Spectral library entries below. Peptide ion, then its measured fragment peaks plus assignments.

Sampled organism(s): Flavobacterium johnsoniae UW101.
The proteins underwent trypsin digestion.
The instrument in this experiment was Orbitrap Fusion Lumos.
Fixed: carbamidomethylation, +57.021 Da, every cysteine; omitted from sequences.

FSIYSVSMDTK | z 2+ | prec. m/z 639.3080
120.081 86 = imm(F);
129.102 20 = y1-H2O;
130.086 4 = y1-NH3;
136.076 25 = imm(Y);
147.113 10 = y1;
159.092 3;
159.113 3 = int. SV-CO;
162.091 10;
173.129 10 = int. SI-CO;
175.119 3;
187.108 6 = int. SV;
189.102 4;
199.181 4;
201.124 9 = int. SI;
207.113 42 = a2;
217.082 7 = int. DT;
217.097 14 = b2-H2O;
219.079 3 = int. SM;
230.150 5 = y2-H2O;
233.165 4;
234.145 3;
235.108 42 = b2;
243.134 4;
248.161 34 = y2;
248.176 4;
249.160 12 = int. IY-CO;
251.103 5 = int. YS;
274.140 3 = int. SVS;
277.155 5 = int. IY;
302.186 3;
330.182 29 = b3-H2O;
332.161 4 = int. YSV-H2O;
334.107 4 = int. SMD;
344.109 4;
345.178 4 = y3-H2O;
350.170 3 = int. YSV;
363.188 15 = y3;
415.665 3;
419.195 4;
433.175 4 = int. VSMD;
433.207 3;
433.249 4;
435.156 5 = int. SMDT;
439.158 3;
440.288 9;
476.216 4 = y4-H2O;
494.228 11 = y4;
520.206 4;
563.249 4 = y5-H2O;
581.260 43 = y5;
662.317 4 = y6-H2O;
680.329 21 = y6;
683.273 5;
749.348 6 = y7-H2O;
767.360 84 = y7;
767.440 5;
810.434 3;
813.462 3;
912.413 11 = y8-H2O;
930.423 100 = y8;
1041.576 4;
1043.507 30 = y9;
1112.533 4 = y10-H2O;
1130.538 24 = y10
Confidence: near certain, 99%

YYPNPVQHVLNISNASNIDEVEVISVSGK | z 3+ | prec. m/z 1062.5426
167.081 13;
184.108 17 = int. PN-CO;
200.139 14 = int. VQ-CO;
202.082 20 = int. SN;
204.135 15 = y2;
212.103 83 = int. PN;
228.135 18 = int. VQ;
229.118 12 = int. ID;
245.077 9 = int. DE;
273.120 16 = int. SNA;
291.167 75 = y3;
299.139 96 = a2;
325.188 14 = int. PVQ;
327.134 22 = b2;
344.146 11 = int. DEV;
358.161 9 = int. IDE;
390.235 24 = y4;
462.247 10 = int. PVQH;
473.188 23 = int. DEVE;
477.267 99 = y5;
500.274 24;
529.300 13;
536.284 15 = int. PNPVQ;
556.815 11;
561.316 22 = int. PVQHV;
572.258 22;
577.345 9;
590.352 58 = y6;
641.279 10;
657.350 11;
673.343 36 = int. PNPVQH;
674.400 12 = int. PVQHVL;
685.342 11;
689.420 36 = y7;
692.871 11;
744.414 8;
772.411 47;
788.443 27;
818.463 54 = y8;
885.495 38;
901.526 24;
917.531 31 = y9;
999.537 46;
1028.562 13 = y10-H2O;
1046.573 29 = y10;
1048.565 9;
1098.538 21 = b9;
1102.600 12;
1112.621 39;
1143.585 9 = y11-H2O;
1161.600 100 = y11;
1173.635 14;
1181.644 10;
1199.653 12;
1211.620 17 = b10;
1274.684 28 = y12;
1313.695 10;
1325.666 19 = b11;
1384.730 11;
1388.726 23 = y13;
1438.747 19 = b12;
1475.757 28 = y14;
1546.797 9 = y15;
1747.868 10 = y17
Confidence: near certain, 99%

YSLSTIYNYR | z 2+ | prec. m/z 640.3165
117.611 3;
120.080 7;
129.102 6;
136.075 68 = imm(Y);
143.752 3;
147.112 4;
173.128 11 = int. SL-CO;
175.118 14 = y1;
178.086 11;
180.585 3;
183.113 4 = int. SL-H2O;
189.447 4;
201.123 9 = int. SL;
215.139 4 = int. TI;
223.107 41 = a2;
233.092 13 = b2-H2O;
243.133 9;
244.255 4;
251.102 30 = b2;
273.980 4;
277.154 5 = int. IY;
278.113 4 = int. YN;
284.160 6;
307.302 5;
312.157 4;
321.157 5 = y2-NH3;
329.571 4;
338.182 5 = y2;
346.176 11 = b3-H2O;
447.610 4;
452.222 9 = y3;
501.266 10;
598.264 5 = y4-NH3;
615.287 35 = y4;
728.372 32 = y5;
798.444 6;
829.419 55 = y6;
872.432 5;
880.429 14;
898.439 6 = y7-H2O;
916.450 100 = y7;
1029.534 49 = y8;
1080.536 5;
1116.564 28 = y9
Confidence: near certain, 99%